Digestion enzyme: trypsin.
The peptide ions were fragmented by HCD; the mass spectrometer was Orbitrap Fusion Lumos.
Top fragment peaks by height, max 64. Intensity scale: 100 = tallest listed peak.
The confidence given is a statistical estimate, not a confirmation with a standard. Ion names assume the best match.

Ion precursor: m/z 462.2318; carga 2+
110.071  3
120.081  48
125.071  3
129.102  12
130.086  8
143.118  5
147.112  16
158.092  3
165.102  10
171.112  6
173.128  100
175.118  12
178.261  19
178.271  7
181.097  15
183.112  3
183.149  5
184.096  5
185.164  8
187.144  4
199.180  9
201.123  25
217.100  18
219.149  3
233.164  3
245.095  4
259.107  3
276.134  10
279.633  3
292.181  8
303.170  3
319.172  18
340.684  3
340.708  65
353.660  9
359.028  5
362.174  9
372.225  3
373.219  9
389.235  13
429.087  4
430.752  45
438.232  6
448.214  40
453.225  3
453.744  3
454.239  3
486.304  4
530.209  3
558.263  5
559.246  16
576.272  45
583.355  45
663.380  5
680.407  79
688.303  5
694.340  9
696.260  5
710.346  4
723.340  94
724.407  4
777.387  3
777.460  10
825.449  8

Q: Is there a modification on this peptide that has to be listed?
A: The answer is no.

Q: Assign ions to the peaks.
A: [(175.118, "y1"), (319.172, "y3"), (448.214, "y4"), (576.272, "y5"), (723.340, "y6"), (362.174, "y6^2"), (201.123, "b2"), (158.092, "y1-NH3"), (558.263, "y5-H2O"), (559.246, "y5-NH3"), (279.633, "y5-H2O^2"), (353.660, "y6-NH3^2"), (183.112, "b2-H2O"), (173.128, "a2"), (453.225, "prec-H2O^2"), (276.134, "int(FQ)"), (120.081, "immonium F")]

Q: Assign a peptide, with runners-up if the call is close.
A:
1) SLFQEGSR	high, 99%
Apparently also in the isolation window: M[+15.9949]PPPLPTR/2 at m/z 462.75, with b2 245.095, y3 373.219, y4 486.304, y5 583.355, y6 680.407, y7 777.460